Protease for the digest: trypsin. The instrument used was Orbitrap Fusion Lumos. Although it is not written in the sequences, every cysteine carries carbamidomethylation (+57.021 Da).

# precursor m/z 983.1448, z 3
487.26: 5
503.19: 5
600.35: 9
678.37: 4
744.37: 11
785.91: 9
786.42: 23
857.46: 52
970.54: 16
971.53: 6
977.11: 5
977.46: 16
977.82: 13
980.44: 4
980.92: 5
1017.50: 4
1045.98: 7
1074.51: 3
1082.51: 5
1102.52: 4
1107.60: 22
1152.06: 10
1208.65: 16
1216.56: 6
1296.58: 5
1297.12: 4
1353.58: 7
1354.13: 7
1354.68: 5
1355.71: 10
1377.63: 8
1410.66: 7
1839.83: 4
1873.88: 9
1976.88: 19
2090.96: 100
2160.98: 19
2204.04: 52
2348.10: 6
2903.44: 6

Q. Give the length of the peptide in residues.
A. Residues: 25.

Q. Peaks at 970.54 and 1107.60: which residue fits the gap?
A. The observed gap, 137.06, agrees with the residue mass of histidine (H), 137.06.

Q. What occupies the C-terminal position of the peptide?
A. Arginine, symbol R.

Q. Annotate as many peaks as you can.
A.
ion	m/z
y4	487.26
internal NCEV	503.19
y5	600.35
y11(2+)	678.37
b6	744.37
y13(2+)	785.91
y6	786.42
b7	857.46
y8	970.54
precursor-NH3(3+)	977.46
b17-H2O(2+)	980.44
b17-NH3(2+)	980.92
y17(2+)	1017.50
b18(2+)	1045.98
b9	1074.51
y19(2+)	1102.52
y9	1107.60
y20(2+)	1152.06
y10	1208.65
y21(2+)	1216.56
y22(2+)	1296.58
y11	1355.71
b12	1377.63
y16	1873.88
b18	2090.96
y19	2204.04
b20	2348.10

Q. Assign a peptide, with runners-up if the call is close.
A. KINCEVIGCSTDSQFTHLAWINTPR
Confidence: 99%

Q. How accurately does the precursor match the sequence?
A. The calculated m/z is 983.1445, so the error is +0.3 ppm.

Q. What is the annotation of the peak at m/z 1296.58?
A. m/z 1296.58 is assigned as y22(2+), that is, the last 22 residues (CEVIGCSTDSQFTHLAWINTPR), charge 2+.

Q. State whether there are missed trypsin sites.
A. It contains 1, located after K1.